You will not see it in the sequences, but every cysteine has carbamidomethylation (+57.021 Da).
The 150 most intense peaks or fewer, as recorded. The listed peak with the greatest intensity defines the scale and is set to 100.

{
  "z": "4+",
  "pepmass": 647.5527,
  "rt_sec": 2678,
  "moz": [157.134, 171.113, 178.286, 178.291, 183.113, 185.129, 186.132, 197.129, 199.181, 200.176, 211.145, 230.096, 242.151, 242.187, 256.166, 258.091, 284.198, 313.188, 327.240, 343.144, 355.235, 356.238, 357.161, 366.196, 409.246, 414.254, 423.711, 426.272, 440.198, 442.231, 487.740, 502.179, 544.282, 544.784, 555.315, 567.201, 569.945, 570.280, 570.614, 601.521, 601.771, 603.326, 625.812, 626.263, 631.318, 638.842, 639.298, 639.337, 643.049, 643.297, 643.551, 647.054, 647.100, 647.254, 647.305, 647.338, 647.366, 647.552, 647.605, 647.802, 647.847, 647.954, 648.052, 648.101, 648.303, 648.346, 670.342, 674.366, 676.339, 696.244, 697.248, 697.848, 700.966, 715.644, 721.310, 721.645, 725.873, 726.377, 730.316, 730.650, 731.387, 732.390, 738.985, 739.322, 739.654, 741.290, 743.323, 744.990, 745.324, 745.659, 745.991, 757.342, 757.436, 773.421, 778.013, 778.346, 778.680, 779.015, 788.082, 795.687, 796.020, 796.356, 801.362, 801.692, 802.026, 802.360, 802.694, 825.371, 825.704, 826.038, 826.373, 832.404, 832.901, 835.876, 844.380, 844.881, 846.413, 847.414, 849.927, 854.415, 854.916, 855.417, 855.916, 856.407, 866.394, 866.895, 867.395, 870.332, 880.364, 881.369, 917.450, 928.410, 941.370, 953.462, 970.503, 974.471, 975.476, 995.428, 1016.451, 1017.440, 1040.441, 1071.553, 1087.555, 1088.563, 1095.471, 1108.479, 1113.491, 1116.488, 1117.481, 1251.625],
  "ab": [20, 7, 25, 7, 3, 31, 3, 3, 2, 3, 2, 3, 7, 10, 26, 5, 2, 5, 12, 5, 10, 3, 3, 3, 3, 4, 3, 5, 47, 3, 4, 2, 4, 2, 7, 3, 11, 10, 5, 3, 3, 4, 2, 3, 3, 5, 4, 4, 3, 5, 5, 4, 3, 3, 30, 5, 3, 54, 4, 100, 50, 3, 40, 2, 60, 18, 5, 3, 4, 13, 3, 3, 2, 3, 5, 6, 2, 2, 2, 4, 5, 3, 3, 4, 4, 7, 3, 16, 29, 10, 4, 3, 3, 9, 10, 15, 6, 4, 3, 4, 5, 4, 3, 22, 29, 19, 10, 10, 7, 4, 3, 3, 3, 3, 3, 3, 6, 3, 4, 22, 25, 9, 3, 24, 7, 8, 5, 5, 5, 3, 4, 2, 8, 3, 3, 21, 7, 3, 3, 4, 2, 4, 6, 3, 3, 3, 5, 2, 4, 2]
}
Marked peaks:
| m/z | ion |
|---|---|
| 647.802 | p^4 M+1 |
| 648.303 | p^4 M+3 |
| 647.552 | p^4 |
| 648.052 | p^4 M+2 |
| 185.129 | b2 |
| 745.324 | y21^3 M+1 |
| 802.026 | y23^3 M+1 |
| 256.166 | b3 |
| 854.916 | y16^2 M+1 |
| 854.415 | y16^2 |
| 801.692 | y23^3 |
| 974.471 | y10 |
| 157.134 | a2 |
| 802.360 | y23^3 M+2 |
| 744.990 | y21^3 |
| 778.346 | y22^3 M+1 |
| 327.240 | a4 |
| 569.945 | y16^3 |
| 778.013 | y22^3 |
| 570.280 | y16^3 M+1 |
| 355.235 | b4 |
| 802.694 | y23^3 M+3 |
| 745.659 | y21^3 M+2 |
| 825.371 | y24^3 |
| 855.417 | y16^2 M+2 |
| 975.476 | y10 M+1 |
| 825.704 | y24^3 M+1 |
| 242.151 | internal AAV |
| 171.113 | internal AV |
| 555.315 | b6 |
| 846.413 | y8 |
| 721.645 | y20^3 M+1 |
| 778.680 | y22^3 M+2 |
| 1087.555 | y11 |
| 643.297 | p-NH3^4 |
| 258.091 | internal PC |
| 570.614 | y16^3 M+2 |
| 313.188 | internal AAVA |
| 880.364 | b9 |
| 731.387 | y7 |
| 643.551 | p-NH3^4 M+1 |
| 670.342 | b7 |
| 721.310 | y20^3 |
| 426.272 | b5 |
| 487.740 | y10^2 |
| 826.038 | y24^3 M+2 |
| 676.339 | y13^2 |
| 544.282 | y11^2 |
| 779.015 | y22^3 M+3 |
| 603.326 | y5 |
| 745.991 | y21^3 M+3 |
| 917.450 | y9 |
| 855.916 | y16^2 M+3 |
| 601.521 | y23^4 |
| 732.390 | y7 M+1 |
| 186.132 | b2 M+1 |
| 357.161 | internal PCV |
| 601.771 | y23^4 M+1 |
| 643.049 | p-H2O^4 |
| 674.366 | y6 |
| 826.373 | y24^3 M+3 |
| 423.711 | y8^2 |
| 366.196 | y7^2 |
| 356.238 | b4 M+1 |
| 1088.563 | y11 M+1 |
| 230.096 | internal PC-CO |
| 409.246 | y3 |
| 847.414 | y8 M+1 |
| 881.369 | b9 M+1 |
| 725.873 | y14^2 |
| 625.812 | y12^2 |
| 726.377 | y14^2 M+1 |
| 544.784 | y11^2 M+1 |
Candidate: IAAVAEDGEPCVTYIGADGAGHYVK and an aluminium ion in place of three protons (+23.958 Da), position not fixed by the fragments - 90%
Taxon: Escherichia coli

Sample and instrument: This sample is of Escherichia coli origin. Sample conditions: fraction: peptide SEC fraction 7. The digest was prepared with trypsin. The fragmentation method was HCD, and the measurements were made on Orbitrap Fusion Lumos.